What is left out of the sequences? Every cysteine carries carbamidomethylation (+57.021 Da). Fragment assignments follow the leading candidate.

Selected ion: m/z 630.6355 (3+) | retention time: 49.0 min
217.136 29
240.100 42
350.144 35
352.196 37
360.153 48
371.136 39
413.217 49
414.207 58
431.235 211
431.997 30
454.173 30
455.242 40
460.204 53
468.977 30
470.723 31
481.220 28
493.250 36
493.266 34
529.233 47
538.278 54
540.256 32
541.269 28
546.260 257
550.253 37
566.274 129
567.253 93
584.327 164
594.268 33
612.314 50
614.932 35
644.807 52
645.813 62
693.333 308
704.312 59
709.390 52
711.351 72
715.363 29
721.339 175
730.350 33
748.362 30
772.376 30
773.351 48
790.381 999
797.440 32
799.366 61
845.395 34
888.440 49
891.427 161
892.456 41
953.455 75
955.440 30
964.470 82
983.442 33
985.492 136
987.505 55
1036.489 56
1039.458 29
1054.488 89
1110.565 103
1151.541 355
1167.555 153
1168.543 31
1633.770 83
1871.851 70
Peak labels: 431.235 y(3) +QQR, 546.260 y(4) +D, 693.333 y(5) +F, 790.381 y(6) +P, 891.427 y(7) +T, 1054.488 y(8) +Y, 1151.541 y(9) +P, 644.807 y(10)^2 +H, 1633.770 y(13) +MTL, 414.207 y(3)-17, 529.233 y(4)-17, 772.376 y(6)-18, 773.351 y(6)-17, 1036.489 y(8)-18, 240.100 b(2)-17, 371.136 b(3)-17, 721.339 b(6)-18, 352.196 TLH internal, 360.153 PFD internal
Likeliest peptide: QQMTLHPYTPFDQQR (99%)
Monoisotopic mass: 1888.8890 Da
Error: -2.3 ppm
Intensity explained: 56%
Bond coverage: 9 of 14
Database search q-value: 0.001
Neutral mass: 1888.885 Da

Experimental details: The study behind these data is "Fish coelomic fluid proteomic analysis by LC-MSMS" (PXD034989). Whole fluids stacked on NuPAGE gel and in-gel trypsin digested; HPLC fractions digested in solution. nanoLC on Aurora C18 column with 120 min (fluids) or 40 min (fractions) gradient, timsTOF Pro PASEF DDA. Enzymatic digestion was performed using trypsin. Spectra were acquired on timsTOF Pro.